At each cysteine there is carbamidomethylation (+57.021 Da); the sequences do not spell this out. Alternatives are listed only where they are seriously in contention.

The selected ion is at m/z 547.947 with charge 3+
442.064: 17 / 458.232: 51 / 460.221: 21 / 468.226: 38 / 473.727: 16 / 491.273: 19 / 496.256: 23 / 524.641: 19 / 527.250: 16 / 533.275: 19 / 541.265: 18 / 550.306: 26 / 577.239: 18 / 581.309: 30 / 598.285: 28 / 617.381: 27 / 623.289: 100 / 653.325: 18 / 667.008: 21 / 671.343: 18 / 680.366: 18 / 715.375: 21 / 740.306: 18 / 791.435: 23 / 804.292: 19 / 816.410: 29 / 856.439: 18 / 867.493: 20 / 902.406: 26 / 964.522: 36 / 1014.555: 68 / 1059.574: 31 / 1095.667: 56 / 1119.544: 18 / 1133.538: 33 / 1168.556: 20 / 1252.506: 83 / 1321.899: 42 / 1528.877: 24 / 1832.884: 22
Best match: YAVYMVVTSHGVSTK
How sure: probable, 90%
Calculated mass: 1640.8232 Da
Share of listed intensity explained: 15%
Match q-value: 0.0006
Residues the ladder does not order: Y1-M5, S9-H10, G11-K15
Peak labels: 491.273 is y5, 715.375 is y7, 816.410 is y8, 1014.555 is y10, 1133.538 is b10-H2O

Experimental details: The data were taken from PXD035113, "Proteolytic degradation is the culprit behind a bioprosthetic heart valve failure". The specimen is from Homo sapiens. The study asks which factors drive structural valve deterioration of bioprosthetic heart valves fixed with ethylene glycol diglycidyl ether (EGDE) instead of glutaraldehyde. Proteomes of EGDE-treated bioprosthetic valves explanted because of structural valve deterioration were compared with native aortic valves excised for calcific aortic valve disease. Digested with trypsin. Instrument of acquisition: maXis.